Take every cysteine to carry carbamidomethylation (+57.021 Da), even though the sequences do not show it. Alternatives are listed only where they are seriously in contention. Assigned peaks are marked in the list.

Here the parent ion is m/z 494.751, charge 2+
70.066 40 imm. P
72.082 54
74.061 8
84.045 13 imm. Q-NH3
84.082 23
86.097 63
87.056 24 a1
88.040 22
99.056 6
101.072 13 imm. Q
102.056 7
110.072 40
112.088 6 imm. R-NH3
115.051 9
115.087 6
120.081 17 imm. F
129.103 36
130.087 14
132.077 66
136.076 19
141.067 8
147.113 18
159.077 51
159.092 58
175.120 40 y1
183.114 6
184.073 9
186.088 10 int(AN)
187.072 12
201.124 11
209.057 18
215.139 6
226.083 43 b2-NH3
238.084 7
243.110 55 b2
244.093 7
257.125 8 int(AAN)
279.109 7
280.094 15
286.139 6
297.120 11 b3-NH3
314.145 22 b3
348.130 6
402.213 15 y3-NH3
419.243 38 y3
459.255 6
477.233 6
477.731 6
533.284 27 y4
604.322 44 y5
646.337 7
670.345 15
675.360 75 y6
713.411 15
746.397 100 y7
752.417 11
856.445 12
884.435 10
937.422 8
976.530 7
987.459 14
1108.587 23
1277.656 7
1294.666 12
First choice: NQAAANPFR (0.99)
Calculated mass: 987.4886 Da | Matched intensity: 44% | Bonds covered: 6 of 8 | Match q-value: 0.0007 | Source protein: Endoplasmic reticulum chaperone BiP (SMACR_06157, A0A8S8ZYZ2) | Protein's organism: Sordaria macrospora | Measured neutral mass: 987.487 Da | Order not fixed by the main ion series: N1-Q2, P7-F8

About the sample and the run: The sample comes from Sordaria macrospora. Sample conditions: material: mycelium; medium: Sordaria Westergaard's medium with 50 nM biotin and 40 mg/L arginine; time: 4 days growth; treatment: biotin boost 10 µM, 30 min; extract: biotin affinity purification (Strep-Tactin). The sample was digested using trypsin. Mass spectrometer used: Q Exactive HF. Fragments with a clear isotope pattern were recalculated as singly charged ions.